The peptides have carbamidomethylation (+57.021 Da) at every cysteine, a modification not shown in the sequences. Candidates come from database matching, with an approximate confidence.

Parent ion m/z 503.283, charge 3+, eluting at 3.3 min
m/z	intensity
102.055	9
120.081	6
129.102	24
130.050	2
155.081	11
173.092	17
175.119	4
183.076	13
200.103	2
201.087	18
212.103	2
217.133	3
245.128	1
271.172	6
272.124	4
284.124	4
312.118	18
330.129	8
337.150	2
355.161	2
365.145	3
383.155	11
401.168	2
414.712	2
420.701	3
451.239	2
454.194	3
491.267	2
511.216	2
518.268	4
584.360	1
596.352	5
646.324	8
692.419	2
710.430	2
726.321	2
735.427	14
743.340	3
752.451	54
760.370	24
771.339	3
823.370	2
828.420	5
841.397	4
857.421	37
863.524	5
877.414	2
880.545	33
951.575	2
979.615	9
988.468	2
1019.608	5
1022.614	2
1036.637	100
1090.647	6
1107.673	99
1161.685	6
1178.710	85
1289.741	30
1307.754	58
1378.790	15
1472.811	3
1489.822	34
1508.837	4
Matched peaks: y1 at 175.119, y5 at 584.360, y7 at 752.451, y8 at 880.545, y9 at 979.615, y10 at 1036.637, y11 at 1107.673, y12 at 1178.710, y13 at 1307.754, y14 at 1378.790, b2 at 201.087, b3 at 330.129, b4 at 401.168, y7-NH3 at 735.427, y8-NH3 at 863.524, y10-NH3 at 1019.608, y11-NH3 at 1090.647, y12-NH3 at 1161.685, y13-H2O at 1289.741, b2-H2O at 183.076, b3-H2O at 312.118, b4-H2O at 383.155, b5-H2O at 454.194, b6-H2O at 511.216, a1 at 102.055, a2 at 173.092, internal AAG at 200.103, internal AEA at 272.124
Sequences that fit:
  EAEAAGVKPAGVRPR | very high
Mods: none | Molecular formula: C64H110N22O20 | Share of listed intensity explained: 74% | Backbone bonds with an ion: 10 of 14 | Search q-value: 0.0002 | Observed mass: 1506.827 Da
Probably mixed in: FPNQNQTR [z=2] - b2 at 245.128, y4 at 518.268, y5 at 646.324, y6 at 760.370, y7 at 857.421

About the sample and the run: The protease here was trypsin. For these measurements the instrument was Orbitrap Fusion Lumos.